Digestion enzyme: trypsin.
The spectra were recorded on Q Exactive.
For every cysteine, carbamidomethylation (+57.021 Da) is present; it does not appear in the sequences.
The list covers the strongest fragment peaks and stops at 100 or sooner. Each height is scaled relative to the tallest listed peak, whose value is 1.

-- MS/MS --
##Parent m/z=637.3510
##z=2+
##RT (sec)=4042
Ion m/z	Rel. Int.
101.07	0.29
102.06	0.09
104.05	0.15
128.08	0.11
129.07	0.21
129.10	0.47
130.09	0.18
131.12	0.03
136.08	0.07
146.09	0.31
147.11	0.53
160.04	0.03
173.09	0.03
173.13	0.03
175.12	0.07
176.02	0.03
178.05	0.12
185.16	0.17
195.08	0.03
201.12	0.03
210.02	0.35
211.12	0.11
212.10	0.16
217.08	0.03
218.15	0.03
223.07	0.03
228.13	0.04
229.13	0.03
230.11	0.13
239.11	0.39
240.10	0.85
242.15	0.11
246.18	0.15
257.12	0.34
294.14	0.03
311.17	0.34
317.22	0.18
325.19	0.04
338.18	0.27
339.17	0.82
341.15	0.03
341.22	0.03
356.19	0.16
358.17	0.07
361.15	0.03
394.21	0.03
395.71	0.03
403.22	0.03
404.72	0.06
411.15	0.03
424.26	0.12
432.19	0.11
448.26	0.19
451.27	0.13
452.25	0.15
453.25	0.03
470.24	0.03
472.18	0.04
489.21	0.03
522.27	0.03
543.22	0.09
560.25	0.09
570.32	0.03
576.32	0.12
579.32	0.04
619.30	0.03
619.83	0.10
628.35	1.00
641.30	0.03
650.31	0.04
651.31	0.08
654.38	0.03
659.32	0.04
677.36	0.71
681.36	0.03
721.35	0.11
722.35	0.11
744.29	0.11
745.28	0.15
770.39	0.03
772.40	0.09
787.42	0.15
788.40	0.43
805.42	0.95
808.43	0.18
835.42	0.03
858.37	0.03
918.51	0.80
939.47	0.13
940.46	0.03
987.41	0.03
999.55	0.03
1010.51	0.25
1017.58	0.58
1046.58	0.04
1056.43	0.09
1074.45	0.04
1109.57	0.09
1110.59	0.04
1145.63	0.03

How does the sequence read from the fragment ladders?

Precursor m/z = 637.3510, charge = 2+, neutral mass = 1272.687 Da.

The y series goes from the C-terminus, and its starting value is water plus a proton (19.018):
y1 147.11: +128.09 = K
y2 246.18: +99.07 = V
y3 317.22: +71.04 = A
y4 448.26: +131.04 = M
y5 576.32: +128.06 = Q
y6 677.36: +101.04 = T
y7 805.42: +128.06 = Q
y8 918.51: +113.09 = L/I
y9 1017.58: +99.07 = V
y10 1145.63: +128.05 = Q
Remainder from the last y ion to MH+: 128.06 = Q

b series, N-terminal residue first, counted from a proton (1.007):
b2 257.12: +256.11 = a mass that would fit Q + Q
b3 356.19: +99.07 = V

The match is the peptide QQVIQTQMAVK. Its calculated mass is 1272.686 Da. Caveat: nothing in these steps tells L from I.

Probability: 0.99
Assignments: 628.35 = parent-18(2+), 805.42 = y7, 240.10 = b2-17, 339.17 = b3-17, 918.51 = y8, 677.36 = y6, 1017.58 = y9, 147.11 = y1, 129.10 = y1-18, 788.40 = y7-17, 239.11 = b2-18, 257.12 = b2, 101.07 = a1, 338.18 = b3-18, 1010.51 = b9-18, 448.26 = y4, 130.09 = y1-17, 317.22 = y3, 808.43 = b7-18, 356.19 = b3, 212.10 = int QT-18, 104.05 = immonium M, 452.25 = b4-17, 246.18 = y2, 787.42 = y7-18, 230.11 = int QT, 451.27 = b4-18, 939.47 = b8-18, 576.32 = y5, 432.19 = int TQMA, 242.15 = int IQ, 1109.57 = b10-18, 358.17 = int QTQ, 579.32 = b5-18, 228.13 = int QV, 361.15 = int TQM, 1145.63 = y10, 394.21 = y7-18(2+), 403.22 = y7(2+), 681.36 = b6-17, 229.13 = a2, 489.21 = int QTQM, 940.46 = b8-17, 341.22 = int QVI